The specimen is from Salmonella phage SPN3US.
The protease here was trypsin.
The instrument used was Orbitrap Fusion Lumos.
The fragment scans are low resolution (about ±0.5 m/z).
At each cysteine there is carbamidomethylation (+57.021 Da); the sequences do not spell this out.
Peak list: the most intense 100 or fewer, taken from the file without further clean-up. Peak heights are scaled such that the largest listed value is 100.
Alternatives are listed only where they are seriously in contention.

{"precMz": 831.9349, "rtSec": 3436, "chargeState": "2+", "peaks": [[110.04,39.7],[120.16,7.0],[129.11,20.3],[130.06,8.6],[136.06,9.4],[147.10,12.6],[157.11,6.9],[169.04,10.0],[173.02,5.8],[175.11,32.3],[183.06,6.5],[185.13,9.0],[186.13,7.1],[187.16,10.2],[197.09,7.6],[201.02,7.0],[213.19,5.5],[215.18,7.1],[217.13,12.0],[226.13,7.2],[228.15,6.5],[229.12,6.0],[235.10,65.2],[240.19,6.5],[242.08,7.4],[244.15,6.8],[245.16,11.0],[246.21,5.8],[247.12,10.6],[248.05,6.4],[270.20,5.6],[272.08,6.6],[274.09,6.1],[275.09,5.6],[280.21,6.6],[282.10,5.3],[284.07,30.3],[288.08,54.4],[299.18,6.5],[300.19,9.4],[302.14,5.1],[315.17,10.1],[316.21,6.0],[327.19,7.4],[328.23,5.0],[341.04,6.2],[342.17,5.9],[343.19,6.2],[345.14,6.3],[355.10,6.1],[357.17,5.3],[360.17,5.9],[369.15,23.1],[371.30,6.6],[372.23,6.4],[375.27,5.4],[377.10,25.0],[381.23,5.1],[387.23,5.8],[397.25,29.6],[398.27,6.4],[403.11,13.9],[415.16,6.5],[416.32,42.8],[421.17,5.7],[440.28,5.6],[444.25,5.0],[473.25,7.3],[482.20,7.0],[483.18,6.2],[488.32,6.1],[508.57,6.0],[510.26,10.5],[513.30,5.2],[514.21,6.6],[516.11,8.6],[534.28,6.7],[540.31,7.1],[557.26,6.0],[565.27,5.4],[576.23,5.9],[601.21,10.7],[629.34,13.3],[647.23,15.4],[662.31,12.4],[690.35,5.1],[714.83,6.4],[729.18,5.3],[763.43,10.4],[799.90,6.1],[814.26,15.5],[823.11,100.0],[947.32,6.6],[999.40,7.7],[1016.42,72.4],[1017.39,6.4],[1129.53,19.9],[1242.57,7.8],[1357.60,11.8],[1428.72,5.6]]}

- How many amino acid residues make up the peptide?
  Residues: 14.

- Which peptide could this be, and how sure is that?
  * HPADILPQEMDKLR	0.99

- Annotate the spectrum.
  175.11 y1; 288.08 y2; 416.32 y3; 662.31 y5; 1016.42 y8; 1129.53 y9; 565.27 y9^2+; 1242.57 y10; 1428.72 y12; 714.83 y12^2+; 763.43 y13^2+; 235.10 b2; 421.17 b4; 534.28 b5; 647.23 b6; 157.11 y1-H2O; 270.20 y2-H2O; 513.30 y4-H2O; 514.21 y4-NH3; 999.40 y8-NH3; 217.13 b2-H2O; 403.11 b4-H2O; 516.11 b5-H2O; 629.34 b6-H2O; 1357.60 y11 or b12-H2O; 823.11 prec-H2O^2+; 1017.39 y8 M+1

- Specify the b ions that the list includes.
  b2, b4, b5 and b6.

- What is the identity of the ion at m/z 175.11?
  At m/z 175.11 the ion is y1, which denotes the last residue (R), charge 1+.

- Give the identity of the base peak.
  The signal at m/z 823.11 is annotated prec-H2O^2+: the whole peptide after loss of water.

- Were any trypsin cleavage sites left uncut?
  1 found, after K12.